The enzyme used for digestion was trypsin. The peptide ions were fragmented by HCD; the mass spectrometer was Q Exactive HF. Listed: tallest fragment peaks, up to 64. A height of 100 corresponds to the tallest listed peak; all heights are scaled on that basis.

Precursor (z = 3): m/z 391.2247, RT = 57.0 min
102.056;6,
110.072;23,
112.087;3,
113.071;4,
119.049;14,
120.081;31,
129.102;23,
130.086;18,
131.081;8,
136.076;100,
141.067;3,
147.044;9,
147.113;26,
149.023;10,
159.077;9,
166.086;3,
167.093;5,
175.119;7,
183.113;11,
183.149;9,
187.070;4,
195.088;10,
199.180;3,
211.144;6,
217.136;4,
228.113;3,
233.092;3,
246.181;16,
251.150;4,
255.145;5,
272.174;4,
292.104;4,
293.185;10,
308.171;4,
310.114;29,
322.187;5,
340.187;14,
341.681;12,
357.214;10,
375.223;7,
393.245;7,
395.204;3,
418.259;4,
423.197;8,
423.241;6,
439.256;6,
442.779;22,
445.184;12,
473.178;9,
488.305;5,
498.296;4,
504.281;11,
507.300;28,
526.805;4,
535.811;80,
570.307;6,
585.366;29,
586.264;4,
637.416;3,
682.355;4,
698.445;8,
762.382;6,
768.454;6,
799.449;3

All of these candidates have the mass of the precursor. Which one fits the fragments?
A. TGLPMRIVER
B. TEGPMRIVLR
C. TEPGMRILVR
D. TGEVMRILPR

Choice D, TGEVMRILPR. Number of matched b and y ions: 4 for A, 3 for B, 2 for C and 7 for D.

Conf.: confident
Fragment assignments: immonium E 102.06, immonium R-17 112.09, a2 131.08, b2-18 141.07, b2 159.08, y1 175.12, y2-17 255.15, y2 272.17, y6^2 393.25, y7^2 442.78, y8-18^2 498.30, y8^2 507.30, y9-18^2 526.81, y9^2 535.81, y5-17 637.42, y6-17 768.45
Likely co-fragmented peptide: YDGHLPIEVK, charge 3, m/z 390.88; its peaks: y1 147.11, y2 246.18, y3 375.22, b4 473.18, y4 488.31, y5 585.37, b5 586.26, y6 698.45